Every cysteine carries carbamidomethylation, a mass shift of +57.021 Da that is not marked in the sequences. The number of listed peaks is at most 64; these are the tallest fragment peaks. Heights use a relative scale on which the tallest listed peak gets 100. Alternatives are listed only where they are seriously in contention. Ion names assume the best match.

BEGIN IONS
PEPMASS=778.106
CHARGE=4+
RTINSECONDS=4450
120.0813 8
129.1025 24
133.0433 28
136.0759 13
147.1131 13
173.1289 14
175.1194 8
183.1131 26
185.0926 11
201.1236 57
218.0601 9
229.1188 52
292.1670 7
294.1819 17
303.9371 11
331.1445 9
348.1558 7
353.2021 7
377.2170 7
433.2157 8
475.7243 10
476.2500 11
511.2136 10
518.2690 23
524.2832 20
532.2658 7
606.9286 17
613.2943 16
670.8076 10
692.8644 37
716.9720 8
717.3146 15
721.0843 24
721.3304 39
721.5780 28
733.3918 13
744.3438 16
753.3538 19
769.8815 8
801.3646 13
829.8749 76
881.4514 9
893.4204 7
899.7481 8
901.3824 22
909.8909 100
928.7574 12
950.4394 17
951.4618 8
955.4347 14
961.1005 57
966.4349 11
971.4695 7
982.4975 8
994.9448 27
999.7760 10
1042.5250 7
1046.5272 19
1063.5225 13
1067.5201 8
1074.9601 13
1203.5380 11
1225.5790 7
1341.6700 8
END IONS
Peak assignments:
* 120.0813 = imm F
* 133.0433 = imm C(cam)
* 136.0759 = imm Y
* 175.1194 = y1
* 185.0926 = internal PS
* 201.1236 = a2
* 218.0601 = internal CG
* 229.1188 = b2
* 292.1670 = internal YK
* 331.1445 = internal CGL
* 348.1558 = internal PSY
* 377.2170 = y3
* 476.2500 = internal PSYK
* 524.2832 = y4
* 606.9286 = y15+++
* 613.2943 = y10++
* 670.8076 = y11++
* 716.9720 = y18+++
* 721.0843 = y25++++
* 721.3304 = y25++++ M+1
* 721.5780 = y25++++ M+2
* 744.3438 = y12++
* 753.3538 = y6
* 801.3646 = y13++
* 829.8749 = y14++
* 881.4514 = y7
* 899.7481 = y23+++
* 901.3824 = y15-NH3++
* 909.8909 = y15++
* 928.7574 = y24+++
* 961.1005 = y25+++
* 966.4349 = y16++
* 982.4975 = y8
* 994.9448 = y17++
* 1074.9601 = y18++
* 1203.5380 = y21++
* 1225.5790 = y10
Proposed sequence: LDPSYKGTVCGLCGNFDDQTKNDFTTR (confident, 99%)
Modifications: only the fixed ones; Intensity explained: 69%; Bond coverage: 19 of 26; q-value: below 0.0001; Protein match: Mucin-2 (Muc2, Q80Z19); Species: Mus musculus; Order not shown by the fragments: L1-D2, Y5-K6, G7-V9, D18-Q19, N22-D23

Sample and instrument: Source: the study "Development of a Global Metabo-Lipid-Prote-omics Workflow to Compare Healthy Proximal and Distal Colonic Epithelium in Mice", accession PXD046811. The sample was sourced from Mus musculus. Sample details: genotype: wild type; health: healthy. The proteins were cleaved with trypsin. Instrument and fragmentation method: Q Exactive HF-X, HCD.